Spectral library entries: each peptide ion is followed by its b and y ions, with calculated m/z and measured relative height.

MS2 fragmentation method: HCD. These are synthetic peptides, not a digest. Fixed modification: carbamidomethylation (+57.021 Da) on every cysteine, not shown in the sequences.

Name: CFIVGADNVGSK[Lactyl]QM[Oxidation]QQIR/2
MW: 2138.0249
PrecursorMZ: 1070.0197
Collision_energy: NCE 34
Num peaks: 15
175.119 679 y1
288.203 117 y2
416.262 270 y3
544.320 146 y4
691.356 162 y5
819.414 253 y6
1019.530 153 y7
1106.562 190 y8
1163.584 999 y9
1262.652 137 y10
1376.695 177 y11
1491.722 269 y12
1562.759 151 y13
1619.781 388 y14
1718.849 216 y15

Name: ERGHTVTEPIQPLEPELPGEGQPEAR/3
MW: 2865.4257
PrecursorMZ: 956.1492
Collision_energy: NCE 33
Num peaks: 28
175.119 203 y1
246.156 92 y2
286.151 39 b2
455.723 137 b8^2
470.728 187 y9^2
472.251 136 y4
504.249 262 b9^2
527.270 79 y10^2
560.791 59 b10^2
581.279 81 b5
624.820 207 b11^2
640.318 71 y12^2
657.331 104 y6
673.347 53 b12^2
680.347 106 b6
781.395 61 b7
794.410 61 b14^2
809.907 75 y15^2
843.396 152 y8
910.438 437 b8
940.448 994 y9
1053.532 187 y10
1120.575 263 b10
1248.633 627 b11
1279.628 999 y12
1408.670 184 y13
1587.812 198 b14
1618.807 270 y15

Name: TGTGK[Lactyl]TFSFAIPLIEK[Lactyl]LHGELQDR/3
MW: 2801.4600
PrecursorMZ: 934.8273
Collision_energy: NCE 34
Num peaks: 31
159.076 131 b2
175.119 298 y1
260.124 48 b3
290.146 33 y2
418.204 57 y3
427.709 46 y7^2
500.243 43 b9^2
517.262 71 b5
531.289 138 y4
584.309 27 y9^2
618.309 30 b6
648.831 27 y10^2
660.331 58 y5
705.373 113 y11^2
717.353 398 y6
761.915 28 y12^2
765.378 26 b7
810.441 590 y13^2
854.411 501 y7
866.983 69 y14^2
967.496 220 y8
999.478 33 b9
1070.515 29 b10
1143.610 34 y19^2
1167.612 159 y9
1183.599 32 b11
1296.654 294 y10
1409.738 162 y11
1522.822 62 y12
1619.875 999 y13
1732.959 58 y14

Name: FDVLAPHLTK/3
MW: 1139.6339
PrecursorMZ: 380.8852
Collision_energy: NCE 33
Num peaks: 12
147.113 285 y1
248.160 143 y2
249.655 115 y4^2
263.103 341 b2
298.182 273 y5^2
333.700 63 y6^2
361.245 402 y3
475.255 18 b4
498.303 437 y4
595.356 999 y5
666.393 448 y6
779.477 287 y7

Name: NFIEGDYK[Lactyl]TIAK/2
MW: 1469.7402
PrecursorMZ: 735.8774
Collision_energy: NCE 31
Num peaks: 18
147.113 270 y1
218.150 210 y2
262.119 999 b2
331.234 127 y3
375.203 510 b3
432.282 231 y4
484.258 49 y8^2
504.245 84 b4
548.780 6 y9^2
605.322 39 y10^2
627.306 84 b10^2
632.398 103 y5
795.461 139 y6
910.488 42 y7
967.509 486 y8
1039.473 9 b8
1096.552 726 y9
1209.636 429 y10

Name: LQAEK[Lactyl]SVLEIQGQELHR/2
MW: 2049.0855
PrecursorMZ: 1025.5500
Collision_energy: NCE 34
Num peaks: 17
175.119 473 y1
242.150 570 b2
312.178 160 y2
313.187 188 b3
425.262 239 y3
442.230 142 b4
739.385 491 y6
867.443 453 y7
980.527 703 y8
1109.570 677 y9
1222.654 999 y10
1321.722 374 y11
1408.754 791 y12
1608.870 151 y13
1737.913 134 y14
1738.922 127 b15
1808.950 156 y15

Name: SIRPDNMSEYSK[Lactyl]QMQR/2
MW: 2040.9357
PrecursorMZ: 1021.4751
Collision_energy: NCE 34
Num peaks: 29
175.119 358 y1
201.123 136 b2
303.178 48 y2
357.224 481 b3
434.218 70 y3
562.277 61 y4
569.304 999 b5
683.347 70 b6
762.393 54 y5
814.388 52 b7
843.367 84 y13^2
849.425 103 y6
901.420 39 b8
921.417 42 y14^2
1012.488 409 y7
1030.462 215 b9
1141.531 76 y8
1193.526 132 b10
1228.563 188 y9
1280.558 99 b11
1359.603 102 y10
1473.646 610 y11
1480.674 94 b12
1588.673 40 y12
1608.732 71 b13
1685.726 383 y13
1739.773 43 b14
1841.827 25 y14
1867.831 55 b15

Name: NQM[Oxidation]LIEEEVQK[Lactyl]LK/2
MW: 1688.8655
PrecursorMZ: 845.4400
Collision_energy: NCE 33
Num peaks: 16
147.113 177 y1
243.109 615 b2
260.197 96 y2
390.144 730 b3
460.313 352 y3
503.228 354 b4
588.372 237 y4
616.312 64 b5
687.440 123 y5
816.483 248 y6
945.525 361 y7
1074.568 999 y8
1102.509 59 b9
1187.652 611 y9
1300.736 457 y10
1447.771 93 y11

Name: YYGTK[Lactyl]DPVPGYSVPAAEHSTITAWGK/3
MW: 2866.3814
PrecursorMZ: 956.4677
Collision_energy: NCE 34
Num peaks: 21
147.113 145 y1
204.134 245 y2
327.134 215 b2
384.155 103 b3
390.214 289 y3
461.251 88 y4
562.298 171 y5
684.849 270 y13^2
776.430 81 y7
800.346 147 b6
834.401 108 b15^2
863.462 218 y8
936.468 328 y18^2
996.467 254 b8
1000.521 166 y9
1129.564 101 y10
1200.601 123 y11
1271.638 77 y12
1368.691 999 y13
1467.759 76 y14
1871.929 120 y18

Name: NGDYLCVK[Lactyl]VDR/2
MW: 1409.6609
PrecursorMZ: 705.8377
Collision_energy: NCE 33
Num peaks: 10
172.072 779 b2
175.119 683 y1
287.099 999 b3
290.146 260 y2
389.214 296 y3
450.162 207 b4
563.246 52 b5
589.330 694 y4
688.399 718 y5
1296.625 276 y10

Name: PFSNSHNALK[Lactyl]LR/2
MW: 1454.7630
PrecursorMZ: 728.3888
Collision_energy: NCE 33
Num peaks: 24
175.119 870 y1
245.128 457 b2
288.203 348 y2
332.160 278 b3
428.191 149 b8^2
446.203 141 b4
462.275 360 y7^2
488.319 415 y3
505.791 172 y8^2
533.235 107 b5
562.812 177 y9^2
601.403 272 y4
606.328 862 y10^2
641.333 162 b11^2
672.440 534 y5
679.862 649 y11^2
784.337 141 b7
786.483 998 y6
923.542 892 y7
968.458 213 b9
1010.574 640 y8
1124.617 377 y9
1211.649 999 y10
1358.718 219 y11

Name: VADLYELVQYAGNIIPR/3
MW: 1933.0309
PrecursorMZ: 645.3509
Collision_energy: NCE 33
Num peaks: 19
171.113 219 b2
175.119 216 y1
272.172 574 y2
286.140 410 b3
385.256 361 y3
399.224 94 b4
452.256 63 y8^2
498.340 144 y4
562.287 72 b5
612.383 196 y5
669.404 999 y6
691.330 263 b6
740.441 792 y7
804.414 318 b7
903.505 873 y8
1031.541 460 b9
1031.563 460 y9
1130.632 97 y10
1243.716 56 y11